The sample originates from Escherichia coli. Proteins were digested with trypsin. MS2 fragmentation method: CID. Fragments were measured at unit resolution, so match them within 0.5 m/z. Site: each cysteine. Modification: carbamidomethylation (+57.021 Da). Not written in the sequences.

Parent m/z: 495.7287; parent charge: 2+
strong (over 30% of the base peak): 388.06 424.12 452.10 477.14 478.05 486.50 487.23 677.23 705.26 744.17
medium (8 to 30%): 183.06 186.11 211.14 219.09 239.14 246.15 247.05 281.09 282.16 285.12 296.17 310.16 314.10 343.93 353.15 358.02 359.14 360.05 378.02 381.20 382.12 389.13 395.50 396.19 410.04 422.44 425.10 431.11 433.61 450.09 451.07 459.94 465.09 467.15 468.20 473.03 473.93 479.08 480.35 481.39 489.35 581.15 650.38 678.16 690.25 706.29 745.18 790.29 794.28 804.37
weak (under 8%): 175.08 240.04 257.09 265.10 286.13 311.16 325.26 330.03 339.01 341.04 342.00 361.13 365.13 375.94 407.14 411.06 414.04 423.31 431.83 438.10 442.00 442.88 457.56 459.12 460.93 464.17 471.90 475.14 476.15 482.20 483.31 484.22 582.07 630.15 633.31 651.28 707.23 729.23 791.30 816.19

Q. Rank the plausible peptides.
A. FVM[Dioxidation]GYWR
Conf.: 0.90

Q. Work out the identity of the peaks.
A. y1 at 175.08; a2 at 219.09; b2 at 247.05; a3 at 382.12; b3 at 410.04; b3 isotope at 411.06; b4 at 467.15; precursor-H2O++ at 486.50; y4 at 581.15; y4 isotope at 582.07; b5 at 630.15; y5 at 744.17; y5 isotope at 745.18; b6 at 816.19